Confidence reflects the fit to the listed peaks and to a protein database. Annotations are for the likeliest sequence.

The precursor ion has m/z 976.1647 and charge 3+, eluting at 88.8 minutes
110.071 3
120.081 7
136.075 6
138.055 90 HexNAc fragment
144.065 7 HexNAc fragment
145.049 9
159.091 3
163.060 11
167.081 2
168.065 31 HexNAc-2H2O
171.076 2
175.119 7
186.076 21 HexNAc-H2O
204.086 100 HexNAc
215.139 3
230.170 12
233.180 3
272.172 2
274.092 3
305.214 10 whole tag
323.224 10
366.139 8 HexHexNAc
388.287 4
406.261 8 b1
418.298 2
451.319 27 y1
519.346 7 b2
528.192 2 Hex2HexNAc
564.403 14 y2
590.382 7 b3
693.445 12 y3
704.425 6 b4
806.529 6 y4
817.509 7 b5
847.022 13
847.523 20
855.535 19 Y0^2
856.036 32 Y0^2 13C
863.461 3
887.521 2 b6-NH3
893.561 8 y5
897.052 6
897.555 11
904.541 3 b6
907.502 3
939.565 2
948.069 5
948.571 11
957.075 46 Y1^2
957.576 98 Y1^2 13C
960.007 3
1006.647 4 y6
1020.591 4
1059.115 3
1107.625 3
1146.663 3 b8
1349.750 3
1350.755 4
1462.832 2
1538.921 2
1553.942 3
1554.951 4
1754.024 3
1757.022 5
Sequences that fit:
1. (tmtpro)-TLAN(HexNAc2Hex5)LSLELK(tmtpro) | 90%
Calculated monoisotopic mass: 2925.4813 Da; Backbone bonds with an ion: 9 of 9; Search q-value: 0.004; From protein: Hemicentin-1 (HMCN1, Q96RW7)

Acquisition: The specimen is from Homo sapiens. Proteins were proteolysed with trypsin. Mass spectrometer: Orbitrap Exploris 480. Fragmentation method: HCD.